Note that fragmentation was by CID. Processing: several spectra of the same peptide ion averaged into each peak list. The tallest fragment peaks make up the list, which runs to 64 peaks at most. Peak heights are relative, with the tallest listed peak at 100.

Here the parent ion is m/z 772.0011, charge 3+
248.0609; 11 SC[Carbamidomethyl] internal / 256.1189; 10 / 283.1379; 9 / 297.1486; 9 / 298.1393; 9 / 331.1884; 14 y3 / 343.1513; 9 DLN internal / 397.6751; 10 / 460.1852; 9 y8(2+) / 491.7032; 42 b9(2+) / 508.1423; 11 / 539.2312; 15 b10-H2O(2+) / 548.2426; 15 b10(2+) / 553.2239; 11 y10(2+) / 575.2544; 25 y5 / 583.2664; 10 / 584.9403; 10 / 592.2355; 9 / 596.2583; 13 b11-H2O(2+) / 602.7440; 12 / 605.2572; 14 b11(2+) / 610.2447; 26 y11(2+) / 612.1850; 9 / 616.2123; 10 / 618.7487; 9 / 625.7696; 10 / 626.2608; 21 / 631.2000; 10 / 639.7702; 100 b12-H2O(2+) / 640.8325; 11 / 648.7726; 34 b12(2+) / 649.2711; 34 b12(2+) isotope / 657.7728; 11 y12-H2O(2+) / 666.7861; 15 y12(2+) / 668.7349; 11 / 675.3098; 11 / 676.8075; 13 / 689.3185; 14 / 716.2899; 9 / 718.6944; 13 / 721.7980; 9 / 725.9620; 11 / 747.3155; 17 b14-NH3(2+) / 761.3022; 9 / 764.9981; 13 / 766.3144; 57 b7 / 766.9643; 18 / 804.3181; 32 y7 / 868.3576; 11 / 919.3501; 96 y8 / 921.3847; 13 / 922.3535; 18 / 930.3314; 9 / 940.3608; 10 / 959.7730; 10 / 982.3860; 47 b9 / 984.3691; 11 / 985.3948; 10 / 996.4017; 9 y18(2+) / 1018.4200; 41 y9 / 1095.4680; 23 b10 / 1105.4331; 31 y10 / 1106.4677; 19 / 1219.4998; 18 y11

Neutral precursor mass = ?
2312.981 Da, which is the difference m/z − 1.00728 multiplied by 3.

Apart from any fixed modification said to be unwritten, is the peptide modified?
Yes, record carbamidomethylation on C7.

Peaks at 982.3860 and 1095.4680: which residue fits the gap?
The gap is 113.0820, which matches leucine or isoleucine (L/I), residue mass 113.0841.

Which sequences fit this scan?
NAHPVSC[Carbamidomethyl]TDLNSVDNDDESPK [secure]

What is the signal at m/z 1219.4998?
m/z 1219.4998 is assigned as y11, that is, the last 11 residues (NSVDNDDESPK), charge 1+.

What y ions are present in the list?
y3, y5, y7, y8, y9, y10, y11, y12 and y18.

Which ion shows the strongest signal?
The ion b12-H2O(2+) accounts for m/z 639.7702: the first 12 residues (NAHPVSCTDLNS), charge 2+ after loss of water.

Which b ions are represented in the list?
b7, b9, b10, b11 and b12.